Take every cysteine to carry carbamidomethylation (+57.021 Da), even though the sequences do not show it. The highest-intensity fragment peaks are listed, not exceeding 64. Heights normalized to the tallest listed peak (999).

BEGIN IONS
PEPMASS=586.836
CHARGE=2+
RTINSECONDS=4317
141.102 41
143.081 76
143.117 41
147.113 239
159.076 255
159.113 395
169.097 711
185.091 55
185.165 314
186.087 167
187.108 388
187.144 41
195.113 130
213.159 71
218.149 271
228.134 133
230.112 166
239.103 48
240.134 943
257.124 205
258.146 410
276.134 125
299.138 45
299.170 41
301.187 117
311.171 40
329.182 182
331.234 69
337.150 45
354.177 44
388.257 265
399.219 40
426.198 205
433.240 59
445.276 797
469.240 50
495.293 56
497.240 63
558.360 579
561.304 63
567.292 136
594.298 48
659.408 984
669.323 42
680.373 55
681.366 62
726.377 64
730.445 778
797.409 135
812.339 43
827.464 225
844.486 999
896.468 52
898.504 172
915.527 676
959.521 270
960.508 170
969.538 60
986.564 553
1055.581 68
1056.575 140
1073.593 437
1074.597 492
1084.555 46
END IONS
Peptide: VSAANATLGGLAK, confident, 99%
Molecular formula: C50H89N15O17
Bond coverage: 12 of 12
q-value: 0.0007
Order taken from the database: none
Marked peaks: 143.081 -> internal-AA; 147.113 -> y1; 159.076 -> internal-SA; 159.113 -> a2; 169.097 -> b2-H2O; 186.087 -> internal-AN; 187.108 -> b2; 218.149 -> y2; 228.134 -> internal-LGG; 230.112 -> internal-SAA; 240.134 -> b3-H2O; 257.124 -> internal-AAN; 258.146 -> b3; 299.170 -> internal-GGLA; 301.187 -> a4; 311.171 -> b4-H2O; 329.182 -> b4; 331.234 -> y3; 388.257 -> y4; 426.198 -> b5-NH3; 445.276 -> y5; 497.240 -> b6-NH3; 558.360 -> y6; 659.408 -> y7; 730.445 -> y8; 827.464 -> y9-NH3; 844.486 -> y9; 898.504 -> y10-NH3; 915.527 -> y10; 969.538 -> y11-NH3; 986.564 -> y11; 1055.581 -> y12-H2O; 1056.575 -> y12-NH3; 1073.593 -> y12; 1074.597 -> y12+i

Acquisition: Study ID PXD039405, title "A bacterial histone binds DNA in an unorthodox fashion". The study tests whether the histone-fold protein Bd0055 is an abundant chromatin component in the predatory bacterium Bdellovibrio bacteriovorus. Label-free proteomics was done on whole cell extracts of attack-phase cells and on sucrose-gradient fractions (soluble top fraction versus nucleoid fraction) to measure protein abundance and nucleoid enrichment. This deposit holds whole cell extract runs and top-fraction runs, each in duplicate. Sample details: organism: Bdellovibrio bacteriovorus; material: cells; extract: whole cell extract; method: Q Exactive, HCD, 120 min gradient. Digestion protease: trypsin. The peptide ions were fragmented by HCD.